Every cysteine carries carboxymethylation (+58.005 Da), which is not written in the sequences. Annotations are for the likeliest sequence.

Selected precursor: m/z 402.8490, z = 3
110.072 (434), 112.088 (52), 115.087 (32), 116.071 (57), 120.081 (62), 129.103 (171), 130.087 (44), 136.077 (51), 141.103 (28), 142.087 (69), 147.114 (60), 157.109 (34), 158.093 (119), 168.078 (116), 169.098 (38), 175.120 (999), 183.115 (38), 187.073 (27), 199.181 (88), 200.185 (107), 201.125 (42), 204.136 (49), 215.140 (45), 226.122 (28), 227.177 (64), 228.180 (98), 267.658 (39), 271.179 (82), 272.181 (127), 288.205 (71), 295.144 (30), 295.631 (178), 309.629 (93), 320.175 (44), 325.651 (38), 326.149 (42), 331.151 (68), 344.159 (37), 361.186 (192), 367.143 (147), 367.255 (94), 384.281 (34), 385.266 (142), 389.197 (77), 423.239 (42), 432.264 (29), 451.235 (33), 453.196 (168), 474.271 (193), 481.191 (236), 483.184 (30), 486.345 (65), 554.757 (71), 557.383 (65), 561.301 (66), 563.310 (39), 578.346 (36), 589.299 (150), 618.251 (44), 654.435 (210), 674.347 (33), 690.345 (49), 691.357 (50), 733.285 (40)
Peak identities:
- y1 +R, 175.120
- y3 +GE, 361.186
- y4 +L, 474.271
- y5 +D, 589.299
- b2 +RY, 320.175
- b3 +C, 481.191
- b4 +H, 618.251
- b4²⁺, 309.629
- b5 +D, 733.285
- b5²⁺, 367.143
- y1-H2O, 157.109
- y1-NH3, 158.093
- y3-NH3, 344.159
- a3, 453.196
- internal GE, 187.073
- immonium H, 110.072
- immonium R-NH3, 112.088
- immonium Y, 136.077
Match: RYCHDLGER, probability 99%
Monoisotopic mass: 1205.5248 Da
Error: +0.3 ppm
Matched intensity: 50%
Bonds covered: 6 of 8
From protein: Myb-binding protein 1A (MYBBP1A, Q9BQG0)
Species: Homo sapiens
Order not shown by the fragments: R1-Y2, G7-E8

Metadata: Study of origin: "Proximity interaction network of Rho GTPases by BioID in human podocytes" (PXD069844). Material from Homo sapiens was analysed. Recorded for this sample: material: immortalized podocytes, streptavidin pulldown; treatment: BioID bait Cdc42; genotype: wild type. Protease: trypsin. The instrument was Orbitrap Fusion.